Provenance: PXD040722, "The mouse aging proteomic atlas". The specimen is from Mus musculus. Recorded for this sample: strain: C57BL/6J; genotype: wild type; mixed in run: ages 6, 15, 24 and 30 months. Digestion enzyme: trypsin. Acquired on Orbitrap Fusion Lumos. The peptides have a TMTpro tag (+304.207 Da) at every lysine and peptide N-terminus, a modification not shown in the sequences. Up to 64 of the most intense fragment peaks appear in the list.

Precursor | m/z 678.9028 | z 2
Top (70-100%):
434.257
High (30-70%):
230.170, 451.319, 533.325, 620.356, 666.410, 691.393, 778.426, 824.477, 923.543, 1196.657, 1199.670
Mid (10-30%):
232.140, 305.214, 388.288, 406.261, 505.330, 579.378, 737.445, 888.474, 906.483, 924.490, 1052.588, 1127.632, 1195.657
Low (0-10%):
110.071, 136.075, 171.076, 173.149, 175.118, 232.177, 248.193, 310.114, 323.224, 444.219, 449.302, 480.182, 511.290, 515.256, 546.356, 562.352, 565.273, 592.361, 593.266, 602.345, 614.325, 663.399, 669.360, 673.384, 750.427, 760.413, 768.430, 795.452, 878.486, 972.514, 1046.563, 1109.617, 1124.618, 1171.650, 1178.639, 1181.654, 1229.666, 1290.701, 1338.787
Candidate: EVSASQK [99%]
Chemical formula: C46[13C]14H103N11[15N]4O19
Monoisotopic mass: 1355.7906 Da
Backbone bonds with an ion: 6 of 6
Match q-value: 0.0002
Protein: A-kinase anchor protein 12 (Akap12, Q9WTQ5)
Location: 1460-1466
Measured neutral mass: 1355.791 Da
Interpreted peaks: y1 (451.319) | y2 (579.378) | y3 (666.410) | y4 (737.445) | y5 (824.477) | y6 (923.543) | b1 (434.257) | b2 (533.325) | b3 (620.356) | b4 (691.393) | b5 (778.426) | b6 (906.483) | y2-NH3 (562.352) | b3-H2O (602.345) | b4-H2O (673.384) | b5-H2O (760.413) | b6-H2O (888.474) | a1 (406.261) | a2 (505.330) | a3 (592.361) | a4 (663.399) | a5 (750.427) | a6 (878.486) | intact tag (305.214)